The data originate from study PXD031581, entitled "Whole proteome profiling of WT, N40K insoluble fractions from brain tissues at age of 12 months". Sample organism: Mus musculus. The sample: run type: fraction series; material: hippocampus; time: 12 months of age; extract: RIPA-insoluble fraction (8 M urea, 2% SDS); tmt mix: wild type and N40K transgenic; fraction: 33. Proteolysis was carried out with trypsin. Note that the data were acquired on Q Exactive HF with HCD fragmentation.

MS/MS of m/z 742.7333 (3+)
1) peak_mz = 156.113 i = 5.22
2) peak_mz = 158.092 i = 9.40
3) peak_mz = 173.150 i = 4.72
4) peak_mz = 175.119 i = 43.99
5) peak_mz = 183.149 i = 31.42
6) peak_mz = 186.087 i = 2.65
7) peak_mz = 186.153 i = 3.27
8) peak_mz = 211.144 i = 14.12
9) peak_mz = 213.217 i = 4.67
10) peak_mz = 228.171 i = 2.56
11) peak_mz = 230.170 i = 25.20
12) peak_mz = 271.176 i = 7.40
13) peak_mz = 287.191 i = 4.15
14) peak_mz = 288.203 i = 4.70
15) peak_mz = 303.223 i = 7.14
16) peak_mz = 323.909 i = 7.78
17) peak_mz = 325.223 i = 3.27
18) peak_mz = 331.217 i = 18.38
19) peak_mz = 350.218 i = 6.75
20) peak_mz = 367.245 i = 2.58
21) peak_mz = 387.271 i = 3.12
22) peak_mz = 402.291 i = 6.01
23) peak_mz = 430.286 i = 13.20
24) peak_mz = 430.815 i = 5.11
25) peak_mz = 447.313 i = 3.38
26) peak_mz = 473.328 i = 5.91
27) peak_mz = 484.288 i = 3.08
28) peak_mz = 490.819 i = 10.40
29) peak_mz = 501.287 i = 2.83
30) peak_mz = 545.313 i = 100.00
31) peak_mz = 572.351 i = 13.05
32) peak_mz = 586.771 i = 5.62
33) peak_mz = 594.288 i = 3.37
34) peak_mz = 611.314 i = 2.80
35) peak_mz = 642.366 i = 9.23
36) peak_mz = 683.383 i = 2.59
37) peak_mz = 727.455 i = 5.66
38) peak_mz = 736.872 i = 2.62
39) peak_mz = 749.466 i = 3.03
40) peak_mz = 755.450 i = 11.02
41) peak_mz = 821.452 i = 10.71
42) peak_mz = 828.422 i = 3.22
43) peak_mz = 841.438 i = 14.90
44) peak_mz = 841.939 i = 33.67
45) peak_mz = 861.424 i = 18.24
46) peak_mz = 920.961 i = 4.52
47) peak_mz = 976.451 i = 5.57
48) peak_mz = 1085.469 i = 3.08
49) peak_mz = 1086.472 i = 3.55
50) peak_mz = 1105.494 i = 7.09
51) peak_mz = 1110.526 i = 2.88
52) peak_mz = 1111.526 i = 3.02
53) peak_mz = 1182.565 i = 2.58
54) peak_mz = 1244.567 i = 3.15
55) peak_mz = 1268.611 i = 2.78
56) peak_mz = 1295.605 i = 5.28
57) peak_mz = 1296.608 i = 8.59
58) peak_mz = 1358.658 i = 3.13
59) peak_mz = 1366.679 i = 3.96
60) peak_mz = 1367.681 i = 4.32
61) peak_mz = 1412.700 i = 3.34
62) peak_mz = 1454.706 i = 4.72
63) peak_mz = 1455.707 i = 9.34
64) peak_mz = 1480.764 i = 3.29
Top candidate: [+229.1629]-TVDPLPLREDC[+57.0215]EANVLR (prob. 99%)
Molecular formula: C92[13C]4H161N26[15N]O31S; Calculated mass: 2225.1677 Da; Bonds covered: 12 of 16; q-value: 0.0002; Protein's organism: Mus musculus; Neutral mass: 2225.178 Da; Order not fixed by the main ion series: P6-R8, C11-E12, A13-N14
Peak assignments: {"y1": 175.119, "y2": 288.203, "y3": 387.271, "y5": 572.351, "y7": 861.424, "y8": 976.451, "y9": 1105.494, "y14^2": 841.438, "b1": 331.217, "b2": 430.286, "b3": 545.313, "b4": 642.366, "b5": 755.450, "b10^2": 683.383, "y1-17": 158.092, "y2-17": 271.176, "y4-17": 484.288, "y10-17": 1244.567, "y12-17": 1454.706, "a1": 303.223, "a2": 402.291, "a5": 727.455, "internal PL-28": 183.149, "internal AN": 186.087, "internal PL": 211.144, "internal PLR": 367.245, "internal PLRED": 611.314, "intact tag": 230.170}